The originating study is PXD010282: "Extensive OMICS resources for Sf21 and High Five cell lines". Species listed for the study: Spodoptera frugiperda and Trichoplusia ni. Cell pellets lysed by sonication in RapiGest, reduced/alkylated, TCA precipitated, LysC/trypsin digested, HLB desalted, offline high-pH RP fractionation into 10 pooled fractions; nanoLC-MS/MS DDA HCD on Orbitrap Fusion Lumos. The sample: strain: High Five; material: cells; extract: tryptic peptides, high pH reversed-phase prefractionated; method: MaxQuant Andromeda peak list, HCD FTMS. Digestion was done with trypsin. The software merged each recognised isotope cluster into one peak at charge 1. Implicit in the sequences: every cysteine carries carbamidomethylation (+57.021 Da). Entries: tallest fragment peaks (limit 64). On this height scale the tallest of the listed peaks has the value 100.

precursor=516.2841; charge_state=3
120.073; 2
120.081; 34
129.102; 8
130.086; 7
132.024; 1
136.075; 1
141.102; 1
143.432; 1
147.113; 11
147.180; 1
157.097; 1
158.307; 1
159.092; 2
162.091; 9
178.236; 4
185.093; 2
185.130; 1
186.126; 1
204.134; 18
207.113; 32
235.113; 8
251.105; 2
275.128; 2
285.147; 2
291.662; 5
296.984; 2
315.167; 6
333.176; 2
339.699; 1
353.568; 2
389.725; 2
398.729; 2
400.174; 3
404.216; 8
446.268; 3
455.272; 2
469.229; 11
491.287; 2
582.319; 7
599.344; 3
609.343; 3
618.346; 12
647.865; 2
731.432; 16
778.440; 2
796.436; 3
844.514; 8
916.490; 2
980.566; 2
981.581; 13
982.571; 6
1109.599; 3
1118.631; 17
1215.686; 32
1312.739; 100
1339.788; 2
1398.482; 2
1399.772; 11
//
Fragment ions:
- 1312.739: y12
- 120.081: Imm-F
- 207.113: a2
- 1215.686: y11
- 204.134: y2
- 1118.631: y10
- 731.432: y7
- 981.581: y9
- 618.346: y6
- 469.229: internal PPHH
- 147.113: y1
- 1399.772: y13
- 404.216: y4
- 844.514: y8
- 129.102: y1-H2O
- 582.319: internal PPHHI
- 130.086: y1-NH3
- 315.167: y3-H2O
- 599.344: y11-H2O(2+)
- 333.176: y3
- 491.287: y9(2+)
- 647.865: y12-H2O(2+)
- 275.128: internal HH
- 185.093: internal SP
- 157.097: internal SP-CO
- 185.130: internal LA
Proposed peptides:
  FSPPHHILTLAEGK (secure, 99%)
Chemical formula: C72H111N19O19 | Protein match: Nodal modulator 3 (LOC113501382, A0A7E5WC73) | Residues: 874-887 | Order not shown by the fragments: T9-L10